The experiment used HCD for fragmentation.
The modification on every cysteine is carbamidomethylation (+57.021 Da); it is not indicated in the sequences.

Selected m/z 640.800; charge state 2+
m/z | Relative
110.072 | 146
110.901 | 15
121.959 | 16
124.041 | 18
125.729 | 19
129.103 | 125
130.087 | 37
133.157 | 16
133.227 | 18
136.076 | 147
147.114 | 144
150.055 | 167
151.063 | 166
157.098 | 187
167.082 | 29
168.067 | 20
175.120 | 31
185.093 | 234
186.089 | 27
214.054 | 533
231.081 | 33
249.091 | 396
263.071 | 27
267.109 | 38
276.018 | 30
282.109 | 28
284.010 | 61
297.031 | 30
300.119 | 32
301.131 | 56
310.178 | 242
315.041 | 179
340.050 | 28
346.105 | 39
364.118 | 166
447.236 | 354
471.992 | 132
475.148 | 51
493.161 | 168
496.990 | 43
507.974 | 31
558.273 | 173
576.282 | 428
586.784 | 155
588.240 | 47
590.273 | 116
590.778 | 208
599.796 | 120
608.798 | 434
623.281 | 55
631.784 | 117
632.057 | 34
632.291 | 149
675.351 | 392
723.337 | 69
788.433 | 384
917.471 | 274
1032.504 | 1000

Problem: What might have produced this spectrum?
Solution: TM[+15.9949]DELVEHYK
Estimated confidence: near certain

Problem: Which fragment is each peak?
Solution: [(110.072, "Imm-H"), (129.103, "y1-H2O"), (130.087, "y1-NH3"), (136.076, "Imm-Y"), (147.114, "y1"), (185.093, "b2-CH4SO"), (231.081, "b2-H2O"), (249.091, "b2"), (263.071, "internal-M[+15.9949]D"), (267.109, "internal-EH"), (300.119, "b3-CH4SO"), (301.131, "internal-HY"), (310.178, "y2"), (346.105, "b3-H2O"), (364.118, "b3"), (447.236, "y3"), (475.148, "b4-H2O"), (493.161, "b4"), (558.273, "y4-H2O"), (576.282, "y4"), (588.240, "b5-H2O"), (590.273, "y9++"), (608.798, "precursor-CH4SO++"), (631.784, "precursor-H2O++"), (632.291, "precursor-NH3++"), (675.351, "y5"), (788.433, "y6"), (917.471, "y7"), (1032.504, "y8")]

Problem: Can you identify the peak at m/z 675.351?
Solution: m/z: 675.351 | Ion: y5 | Description: the last 5 residues (VEHYK), charge 1+

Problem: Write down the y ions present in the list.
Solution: y1, y2, y3, y4, y5, y6, y7, y8 and y9.